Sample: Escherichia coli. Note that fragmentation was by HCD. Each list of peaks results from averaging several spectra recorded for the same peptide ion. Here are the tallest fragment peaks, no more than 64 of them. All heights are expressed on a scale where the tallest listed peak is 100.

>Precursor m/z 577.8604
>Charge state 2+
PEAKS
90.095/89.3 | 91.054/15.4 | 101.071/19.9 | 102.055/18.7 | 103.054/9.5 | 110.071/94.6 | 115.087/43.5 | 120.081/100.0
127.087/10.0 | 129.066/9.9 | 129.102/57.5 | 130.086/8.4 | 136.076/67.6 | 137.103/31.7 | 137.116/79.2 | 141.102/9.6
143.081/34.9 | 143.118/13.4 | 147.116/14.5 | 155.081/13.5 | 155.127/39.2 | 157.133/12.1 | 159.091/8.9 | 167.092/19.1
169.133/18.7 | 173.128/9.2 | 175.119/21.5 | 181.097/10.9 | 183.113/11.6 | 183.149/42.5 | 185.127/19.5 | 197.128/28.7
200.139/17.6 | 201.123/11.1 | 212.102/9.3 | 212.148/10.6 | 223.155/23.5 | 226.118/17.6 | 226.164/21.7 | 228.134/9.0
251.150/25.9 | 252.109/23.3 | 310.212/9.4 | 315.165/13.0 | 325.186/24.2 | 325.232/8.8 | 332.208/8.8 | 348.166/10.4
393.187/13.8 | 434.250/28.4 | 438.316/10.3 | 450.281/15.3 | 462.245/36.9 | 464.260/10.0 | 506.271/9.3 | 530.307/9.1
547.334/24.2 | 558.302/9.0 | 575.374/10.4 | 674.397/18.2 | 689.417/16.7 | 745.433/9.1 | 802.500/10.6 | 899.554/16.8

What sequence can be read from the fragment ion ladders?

The neutral mass is 1153.706 Da for the 2+ precursor at m/z 577.8604.

y fragments, read from the C-terminus, starting with one water and one proton (19.018):
y1 155.127: +136.109 = K(+8.01)
y2 226.164: +71.037 = A
y3 325.232: +99.068 = V
y4 438.316: +113.084 = L/I
y5 575.374: +137.058 = H
y6 689.417: +114.043 = N
y7 802.500: +113.083 = L/I
y8 899.554: +97.054 = P
Gap between the last y ion and the whole peptide (MH+): 255.16 = a gap that may be R + V (this step gives no order)

The steps fix <255.16>PLNHLVAK[Label:13C(6)15N(2)], where a mass stands for residues that they leave open. Read L as L or I.

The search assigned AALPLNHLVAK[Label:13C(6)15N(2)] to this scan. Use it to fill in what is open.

255.16 Da is AAL, whose residues add up to 255.158.
Peptide mass: 1153.706 Da (calculated).

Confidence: 99%
Fragment annotation: [(110.07, "imm. H"), (115.09, "a2"), (137.12, "y1-H2O"), (143.08, "b2"), (155.13, "y1"), (226.16, "y2"), (325.19, "int. PLN"), (325.23, "y3"), (438.32, "y4"), (450.28, "y8^2"), (462.25, "int. PLNH"), (464.26, "int. NHLV"), (575.37, "y5"), (674.40, "int. PLNHLV"), (689.42, "y6"), (802.50, "y7"), (899.55, "y8")]